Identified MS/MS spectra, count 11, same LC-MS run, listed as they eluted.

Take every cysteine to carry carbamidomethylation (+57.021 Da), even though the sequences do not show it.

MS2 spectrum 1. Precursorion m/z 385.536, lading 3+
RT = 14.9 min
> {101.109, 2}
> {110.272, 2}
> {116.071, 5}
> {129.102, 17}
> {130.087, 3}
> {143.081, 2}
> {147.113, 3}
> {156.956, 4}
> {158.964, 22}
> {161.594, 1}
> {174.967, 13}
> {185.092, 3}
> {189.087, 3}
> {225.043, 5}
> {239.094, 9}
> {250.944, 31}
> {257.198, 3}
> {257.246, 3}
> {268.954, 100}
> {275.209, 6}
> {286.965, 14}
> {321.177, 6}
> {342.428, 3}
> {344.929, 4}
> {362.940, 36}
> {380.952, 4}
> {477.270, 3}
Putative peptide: TSTTSSLSDKK
Confidence in the match: 90%
Other possibilities: -
Matched intensity: 12%
Bond coverage: 4 of 10
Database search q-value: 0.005
Residues the ladder does not order: T1-S2, T3-L7, S8-D9
Fragment ions: y1-H2O 129.102, y1-NH3 130.087, y1 147.113, b2 189.087, y2-H2O 257.198, y2 275.209, y4 477.270

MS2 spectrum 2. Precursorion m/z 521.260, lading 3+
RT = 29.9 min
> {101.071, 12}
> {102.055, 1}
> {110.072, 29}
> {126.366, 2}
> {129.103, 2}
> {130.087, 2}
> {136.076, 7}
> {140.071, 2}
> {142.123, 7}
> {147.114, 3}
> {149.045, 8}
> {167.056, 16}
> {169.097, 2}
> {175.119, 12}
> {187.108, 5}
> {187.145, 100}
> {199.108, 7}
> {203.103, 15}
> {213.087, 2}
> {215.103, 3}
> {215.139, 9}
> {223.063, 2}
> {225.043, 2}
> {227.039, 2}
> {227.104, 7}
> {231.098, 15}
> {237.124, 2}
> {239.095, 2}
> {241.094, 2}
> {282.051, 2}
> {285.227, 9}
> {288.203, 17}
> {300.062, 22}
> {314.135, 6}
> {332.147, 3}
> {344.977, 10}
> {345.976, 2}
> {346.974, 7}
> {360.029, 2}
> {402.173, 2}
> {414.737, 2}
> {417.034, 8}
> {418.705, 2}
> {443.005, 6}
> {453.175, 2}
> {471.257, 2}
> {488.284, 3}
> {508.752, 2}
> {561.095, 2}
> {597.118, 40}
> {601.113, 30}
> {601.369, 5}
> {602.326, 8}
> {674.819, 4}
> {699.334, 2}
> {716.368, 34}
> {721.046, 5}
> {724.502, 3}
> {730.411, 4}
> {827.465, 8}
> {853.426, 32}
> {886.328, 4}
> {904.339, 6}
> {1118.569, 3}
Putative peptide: TITETYHNNAELR
Confidence in the match: 99%
Other possibilities: -
Matched intensity: 52%
Bond coverage: 8 of 12
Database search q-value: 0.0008
Residues the ladder does not order: T1-I2, T3-T5, A10-E11
Fragment ions: imm(E) 102.055, imm(H) 110.072, imm(Y) 136.076, y1 175.119, a2 187.145, int. TE-CO 203.103, int. TE-H2O 213.087, b2 215.139, int. TE 231.098, y2 288.203, int. TET-H2O 314.135, int. TET 332.147, y7-NH3++ 418.705, y4-NH3 471.257, y4 488.284, y8++ 508.752, y5 602.326, y6 716.368, y7 853.426

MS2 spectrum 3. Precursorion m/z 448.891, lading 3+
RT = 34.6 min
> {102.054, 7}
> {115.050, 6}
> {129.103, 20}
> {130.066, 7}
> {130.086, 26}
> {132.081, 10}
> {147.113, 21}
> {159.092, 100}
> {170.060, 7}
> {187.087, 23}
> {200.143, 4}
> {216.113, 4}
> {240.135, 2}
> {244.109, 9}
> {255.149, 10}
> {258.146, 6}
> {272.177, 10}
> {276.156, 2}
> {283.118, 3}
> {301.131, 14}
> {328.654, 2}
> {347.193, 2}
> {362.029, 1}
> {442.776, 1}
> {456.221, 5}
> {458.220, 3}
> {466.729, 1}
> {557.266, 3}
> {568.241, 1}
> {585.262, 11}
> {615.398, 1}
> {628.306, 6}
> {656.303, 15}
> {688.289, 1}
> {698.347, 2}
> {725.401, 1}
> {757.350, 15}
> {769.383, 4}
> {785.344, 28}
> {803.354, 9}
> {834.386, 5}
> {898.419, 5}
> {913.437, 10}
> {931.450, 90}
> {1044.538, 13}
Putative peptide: GGWLPSRDEAEK
Confidence in the match: 99%
Other possibilities: -
Matched intensity: 69%
Bond coverage: 6 of 11
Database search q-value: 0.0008
Residues the ladder does not order: P5-E9
Fragment ions: imm(E) 102.054, b2 115.050, y1-H2O 129.103, y1-NH3 130.086, y1 147.113, imm(W) 159.092, int. GW-CO 216.113, int. GW 244.109, y2-H2O 258.146, y2 276.156, b3-H2O 283.118, b3 301.131, y3 347.193, int. PSRD 456.221, int. PSRDE 585.262, int. PSRDEA 656.303, y8-H2O 913.437, y8 931.450, y9 1044.538

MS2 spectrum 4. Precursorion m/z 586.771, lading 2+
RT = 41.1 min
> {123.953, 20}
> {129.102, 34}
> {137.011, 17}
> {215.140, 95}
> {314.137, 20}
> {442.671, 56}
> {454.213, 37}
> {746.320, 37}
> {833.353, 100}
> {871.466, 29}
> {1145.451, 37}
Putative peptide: LEPSEYCFK
Confidence in the match: 90%
Other possibilities: -
Matched intensity: 67%
Bond coverage: 3 of 8
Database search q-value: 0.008
Residues the ladder does not order: L1-P3, E5-Y6, C7-K9
Fragment ions: y1-H2O 129.102, a2 215.140, int. EPS 314.137, y3 454.213, y5 746.320, y6 833.353

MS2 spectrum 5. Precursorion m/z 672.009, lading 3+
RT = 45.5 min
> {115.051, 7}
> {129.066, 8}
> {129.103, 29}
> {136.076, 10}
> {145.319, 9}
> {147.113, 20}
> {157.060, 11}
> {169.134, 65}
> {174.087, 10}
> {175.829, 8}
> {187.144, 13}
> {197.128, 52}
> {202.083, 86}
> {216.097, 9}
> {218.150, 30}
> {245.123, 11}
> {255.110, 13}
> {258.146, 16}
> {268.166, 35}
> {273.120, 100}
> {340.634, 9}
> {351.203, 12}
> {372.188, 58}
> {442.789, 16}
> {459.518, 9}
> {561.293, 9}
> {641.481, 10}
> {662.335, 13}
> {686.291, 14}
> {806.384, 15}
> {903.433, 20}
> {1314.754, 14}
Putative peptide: NSAVIPVATNSGPSGTLDDAK
Confidence in the match: 90%
Other possibilities: -
Matched intensity: 80%
Bond coverage: 9 of 20
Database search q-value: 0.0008
Residues the ladder does not order: N1-S2, I5-G12, S14-G15, L17-D19
Fragment ions: y1-H2O 129.103, y1 147.113, int. PV-CO 169.134, a2 174.087, int. PV 197.128, b2 202.083, int. TN 216.097, y2 218.150, a3 245.123, b3-H2O 255.110, int. SAV 258.146, int. PVA 268.166, b3 273.120, b4 372.188, y5 561.293, y6 662.335, y8 806.384, y9 903.433

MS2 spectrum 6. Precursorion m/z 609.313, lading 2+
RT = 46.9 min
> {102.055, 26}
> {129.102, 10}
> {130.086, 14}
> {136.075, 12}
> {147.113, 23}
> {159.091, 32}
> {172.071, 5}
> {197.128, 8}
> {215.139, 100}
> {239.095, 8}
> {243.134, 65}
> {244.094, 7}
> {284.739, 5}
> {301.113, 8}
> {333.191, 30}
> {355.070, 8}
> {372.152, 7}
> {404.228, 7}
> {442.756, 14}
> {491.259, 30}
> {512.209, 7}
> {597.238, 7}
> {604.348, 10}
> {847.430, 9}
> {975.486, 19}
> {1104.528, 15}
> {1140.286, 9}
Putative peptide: LEAGNELSAWK
Confidence in the match: 99%
Other possibilities: -
Matched intensity: 84%
Bond coverage: 8 of 10
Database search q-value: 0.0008
Residues the ladder does not order: A3-G4, N5-E6
Fragment ions: imm(E) 102.055, y1-H2O 129.102, y1-NH3 130.086, y1 147.113, imm(W) 159.091, int. GN 172.071, a2 215.139, b2 243.134, int. NE 244.094, int. GNE 301.113, y2 333.191, int. EAGN 372.152, y3 404.228, y4 491.259, y5 604.348, y7 847.430, y9 975.486, y10 1104.528

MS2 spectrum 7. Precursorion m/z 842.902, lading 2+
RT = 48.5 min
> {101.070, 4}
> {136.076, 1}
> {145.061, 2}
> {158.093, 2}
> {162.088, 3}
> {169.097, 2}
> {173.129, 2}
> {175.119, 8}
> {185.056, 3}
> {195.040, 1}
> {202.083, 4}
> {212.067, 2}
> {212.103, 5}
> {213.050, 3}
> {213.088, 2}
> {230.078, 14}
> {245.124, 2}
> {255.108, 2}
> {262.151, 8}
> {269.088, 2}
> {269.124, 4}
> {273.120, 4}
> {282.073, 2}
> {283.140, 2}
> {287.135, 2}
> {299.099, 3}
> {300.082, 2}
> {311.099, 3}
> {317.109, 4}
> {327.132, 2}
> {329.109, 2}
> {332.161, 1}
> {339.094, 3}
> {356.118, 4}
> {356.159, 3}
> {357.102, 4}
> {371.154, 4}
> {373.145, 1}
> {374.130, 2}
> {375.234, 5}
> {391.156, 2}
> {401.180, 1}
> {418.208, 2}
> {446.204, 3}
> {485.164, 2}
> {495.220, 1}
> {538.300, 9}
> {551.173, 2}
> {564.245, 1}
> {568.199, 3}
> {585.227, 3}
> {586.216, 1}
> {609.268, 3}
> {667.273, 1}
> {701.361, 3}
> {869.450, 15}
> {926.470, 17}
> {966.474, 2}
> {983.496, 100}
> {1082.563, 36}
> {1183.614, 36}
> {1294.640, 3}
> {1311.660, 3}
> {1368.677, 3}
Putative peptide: DNSGQTVGGPAYYISR
Confidence in the match: 99%
Other possibilities: -
Matched intensity: 87%
Bond coverage: 13 of 15
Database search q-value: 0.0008
Residues the ladder does not order: D1-N2, P10-A11
Fragment ions: imm(Q) 101.070, imm(Y) 136.076, int. SG 145.061, y1-NH3 158.093, int. PA 169.097, y1 175.119, a2 202.083, b2-H2O 212.067, int. GGP 212.103, b2-NH3 213.050, b2 230.078, y2-NH3 245.124, int. SGQ-H2O 255.108, y2 262.151, int. GQT-H2O 269.124, int. SGQ 273.120, int. GGPA 283.140, int. GQT 287.135, b3-H2O 299.099, b3-NH3 300.082, b3 317.109, int. YY 327.132, int. PAY 332.161, b4-H2O 356.118, b4-NH3 357.102, b4 374.130, y3 375.234, b5-NH3 485.164, int. PAYY 495.220, y4 538.300, b6-H2O 585.227, b6-NH3 586.216, y5 701.361, y7 869.450, y8 926.470, y9-NH3 966.474, y9 983.496, y10 1082.563, y11 1183.614, y12-NH3 1294.640, y12 1311.660, y13 1368.677

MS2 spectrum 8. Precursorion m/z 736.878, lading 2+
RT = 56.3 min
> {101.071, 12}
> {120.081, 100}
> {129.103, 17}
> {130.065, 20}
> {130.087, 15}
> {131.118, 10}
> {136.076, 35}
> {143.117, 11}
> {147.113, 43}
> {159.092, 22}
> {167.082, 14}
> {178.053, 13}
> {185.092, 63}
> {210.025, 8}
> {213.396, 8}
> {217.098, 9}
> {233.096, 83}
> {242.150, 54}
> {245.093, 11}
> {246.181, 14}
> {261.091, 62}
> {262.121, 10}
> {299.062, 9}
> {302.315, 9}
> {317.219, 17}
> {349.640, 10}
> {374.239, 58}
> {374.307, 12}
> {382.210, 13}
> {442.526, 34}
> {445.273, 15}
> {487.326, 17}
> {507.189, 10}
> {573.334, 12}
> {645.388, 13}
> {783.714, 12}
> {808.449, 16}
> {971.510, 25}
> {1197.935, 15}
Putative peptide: EMLQYYSAIGAVK
Confidence in the match: 99%
Other possibilities: -
Matched intensity: 52%
Bond coverage: 9 of 12
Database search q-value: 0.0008
Residues the ladder does not order: E1-M2, L3-Q4, S7-A8
Fragment ions: imm(Q) 101.071, y1-H2O 129.103, y1-NH3 130.087, imm(Y) 136.076, y1 147.113, a2 233.096, int. LQ 242.150, y2 246.181, b2 261.091, y3 317.219, y4 374.239, y5 487.326, y7 645.388, y8 808.449, y9 971.510

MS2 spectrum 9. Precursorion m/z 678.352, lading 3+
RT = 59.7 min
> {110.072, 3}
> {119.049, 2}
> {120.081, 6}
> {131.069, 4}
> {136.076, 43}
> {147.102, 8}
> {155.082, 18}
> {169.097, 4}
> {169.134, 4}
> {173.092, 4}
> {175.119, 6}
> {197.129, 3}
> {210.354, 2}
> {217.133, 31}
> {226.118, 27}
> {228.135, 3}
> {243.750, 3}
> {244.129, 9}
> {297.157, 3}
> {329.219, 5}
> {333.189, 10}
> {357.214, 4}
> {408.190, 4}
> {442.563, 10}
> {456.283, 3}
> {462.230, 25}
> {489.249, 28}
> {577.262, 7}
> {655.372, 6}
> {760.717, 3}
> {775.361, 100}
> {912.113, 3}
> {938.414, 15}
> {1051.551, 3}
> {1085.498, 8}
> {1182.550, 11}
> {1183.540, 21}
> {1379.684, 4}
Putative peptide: ATAIVQAPVPFYPTDEGTR
Confidence in the match: 99%
Other possibilities: -
Matched intensity: 72%
Bond coverage: 13 of 18
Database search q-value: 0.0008
Residues the ladder does not order: A1-T2, Q6-A7, P8-V9, P13-T14, G17-T18
Fragment ions: imm(F) 120.081, imm(Y) 136.076, b2-H2O 155.082, int. AP 169.097, int. PV-CO 169.134, b2 173.092, y1 175.119, int. PV 197.129, b3-H2O 226.118, int. VQ 228.135, b3 244.129, int. QAP 297.157, a4 329.219, y3 333.189, b4 357.214, int. PFY 408.190, b5 456.283, y4 462.230, y5 577.262, b7 655.372, y7 775.361, y8 938.414, y9 1085.498, y10 1182.550

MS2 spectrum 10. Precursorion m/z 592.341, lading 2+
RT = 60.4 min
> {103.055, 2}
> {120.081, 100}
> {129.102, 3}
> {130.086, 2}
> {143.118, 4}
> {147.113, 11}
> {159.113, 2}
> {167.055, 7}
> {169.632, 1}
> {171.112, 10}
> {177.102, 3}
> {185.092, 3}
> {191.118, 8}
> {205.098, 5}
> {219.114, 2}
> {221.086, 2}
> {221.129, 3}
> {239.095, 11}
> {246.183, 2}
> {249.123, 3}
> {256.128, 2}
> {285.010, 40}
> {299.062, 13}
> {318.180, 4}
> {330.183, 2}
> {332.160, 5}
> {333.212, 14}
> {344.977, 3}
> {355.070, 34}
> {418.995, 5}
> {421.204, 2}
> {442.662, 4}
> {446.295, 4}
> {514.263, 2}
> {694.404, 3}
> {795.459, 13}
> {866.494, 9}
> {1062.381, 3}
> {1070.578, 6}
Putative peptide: IGFATTFISVK
Confidence in the match: 99%
Other possibilities: -
Matched intensity: 60%
Bond coverage: 9 of 10
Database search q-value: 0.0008
Residues the ladder does not order: T6-F7
Fragment ions: imm(F) 120.081, y1-H2O 129.102, y1-NH3 130.086, a2 143.118, y1 147.113, b2 171.112, int. GF-CO 177.102, int. FA-CO 191.118, int. GF 205.098, int. FA 219.114, int. TF-CO 221.129, y2 246.183, int. TF 249.123, b3 318.180, y3 333.212, int. FATT 421.204, y4 446.295, y6 694.404, y7 795.459, y8 866.494, y10 1070.578

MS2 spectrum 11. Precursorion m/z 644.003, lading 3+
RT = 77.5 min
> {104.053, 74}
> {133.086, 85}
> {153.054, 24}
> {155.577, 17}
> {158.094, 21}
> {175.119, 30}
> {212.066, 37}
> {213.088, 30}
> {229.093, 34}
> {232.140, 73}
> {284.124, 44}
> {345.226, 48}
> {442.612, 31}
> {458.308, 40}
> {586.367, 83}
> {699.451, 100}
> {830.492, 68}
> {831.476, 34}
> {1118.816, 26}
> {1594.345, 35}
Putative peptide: NNPDALMTGSVMLQILGR
Confidence in the match: 90%
Other possibilities: -
Matched intensity: 73%
Bond coverage: 8 of 17
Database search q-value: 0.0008
Residues the ladder does not order: P3-V11
Fragment ions: imm(M) 104.053, y1-NH3 158.094, y1 175.119, b2-NH3 212.066, int. PD 213.088, b2 229.093, y2 232.140, int. PDA 284.124, y3 345.226, y4 458.308, y5 586.367, y6 699.451, y7 830.492

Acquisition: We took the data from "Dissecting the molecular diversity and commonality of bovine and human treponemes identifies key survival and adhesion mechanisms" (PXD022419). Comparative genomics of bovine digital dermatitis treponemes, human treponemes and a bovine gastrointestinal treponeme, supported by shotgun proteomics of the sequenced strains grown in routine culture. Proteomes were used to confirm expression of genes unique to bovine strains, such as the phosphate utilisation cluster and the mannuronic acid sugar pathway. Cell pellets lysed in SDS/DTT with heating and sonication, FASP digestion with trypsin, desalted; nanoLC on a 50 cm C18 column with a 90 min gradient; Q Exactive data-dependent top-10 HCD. Digestion was done with trypsin. MS instrument: Q Exactive.